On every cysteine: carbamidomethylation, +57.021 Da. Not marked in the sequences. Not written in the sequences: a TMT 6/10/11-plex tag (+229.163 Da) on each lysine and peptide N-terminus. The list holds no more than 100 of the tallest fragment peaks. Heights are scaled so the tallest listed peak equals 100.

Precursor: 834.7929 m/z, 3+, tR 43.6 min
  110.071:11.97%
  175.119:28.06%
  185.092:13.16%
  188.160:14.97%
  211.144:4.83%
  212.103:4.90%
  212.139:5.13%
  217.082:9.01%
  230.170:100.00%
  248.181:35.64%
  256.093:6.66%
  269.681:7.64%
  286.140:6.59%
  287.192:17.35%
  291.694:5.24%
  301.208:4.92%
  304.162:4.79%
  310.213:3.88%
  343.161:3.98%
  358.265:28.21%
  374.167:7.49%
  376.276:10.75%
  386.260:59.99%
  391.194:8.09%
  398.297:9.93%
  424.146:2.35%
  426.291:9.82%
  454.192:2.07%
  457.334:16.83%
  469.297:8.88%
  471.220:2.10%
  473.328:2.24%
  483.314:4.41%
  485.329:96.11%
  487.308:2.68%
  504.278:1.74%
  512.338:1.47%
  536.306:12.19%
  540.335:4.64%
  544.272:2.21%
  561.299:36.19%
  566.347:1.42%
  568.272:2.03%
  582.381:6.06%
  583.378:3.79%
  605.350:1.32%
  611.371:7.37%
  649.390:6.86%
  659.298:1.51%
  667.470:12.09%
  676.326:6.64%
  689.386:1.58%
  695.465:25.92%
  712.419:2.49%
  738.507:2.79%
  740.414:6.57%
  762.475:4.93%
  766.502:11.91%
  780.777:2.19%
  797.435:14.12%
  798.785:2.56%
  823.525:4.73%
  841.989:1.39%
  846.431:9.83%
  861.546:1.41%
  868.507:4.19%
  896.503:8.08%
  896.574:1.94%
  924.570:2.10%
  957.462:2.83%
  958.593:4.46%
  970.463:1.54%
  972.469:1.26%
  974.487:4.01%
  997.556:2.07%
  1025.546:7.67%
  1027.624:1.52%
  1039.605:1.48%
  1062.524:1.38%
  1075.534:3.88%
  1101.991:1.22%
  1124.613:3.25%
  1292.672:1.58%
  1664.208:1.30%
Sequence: PVGGAEGVEVPRS(+79.97)PVLLCK
Confidence: probable
Mods: phosphorylation on S13
Elemental formula: C102[13C]8H187N26[15N]2O33PS
Calculated mass: 2501.3483 Da
Precursor mass error: +3.4 ppm
Share of listed intensity explained: 32%
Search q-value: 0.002
Species: Homo sapiens
Observed mass: 2501.357 Da
Order not fixed by the main ion series: P1-V2, P11-R12
Ions assigned: 230.170 -> intact tag; 358.265 -> y1-H2O+; 376.276 -> y1+; 398.297 -> a2+; 426.291 -> b2+; 483.314 -> b3+; 512.338 -> a4+; 536.306 -> y2+; 540.335 -> b4+; 583.378 -> a5+; 611.371 -> b5+; 649.390 -> y3+; 689.386 -> b12++; 712.419 -> a6+; 740.414 -> b6+; 762.475 -> y4+; 797.435 -> b7+; 861.546 -> y5+; 868.507 -> a8+; 896.503 -> b8+; 958.593 -> y6+; 997.556 -> a9+; 1025.546 -> b9+; 1027.624 -> y7-H3PO4+; 1124.613 -> b10+

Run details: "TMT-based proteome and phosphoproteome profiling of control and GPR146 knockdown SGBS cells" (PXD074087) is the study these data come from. Sample organism: Homo sapiens. The study asks how the orphan receptor GPR146 shapes protein abundance and phosphorylation signalling in human SGBS preadipocytes. Control and GPR146 knockdown cells (three replicates each) were multiplexed with TMT6plex and analysed as total proteome input and as TiO2-enriched phosphopeptides, each fractionated by high-pH reversed phase. Recorded for this sample: strain: SGBS; material: preadipocyte cells; extract: TiO2-enriched phosphopeptides; multiplexed conditions: control and GPR146 knockdown, 3 replicates each. Protease used: trypsin. MS/MS on Orbitrap Fusion Lumos, fragmentation by HCD.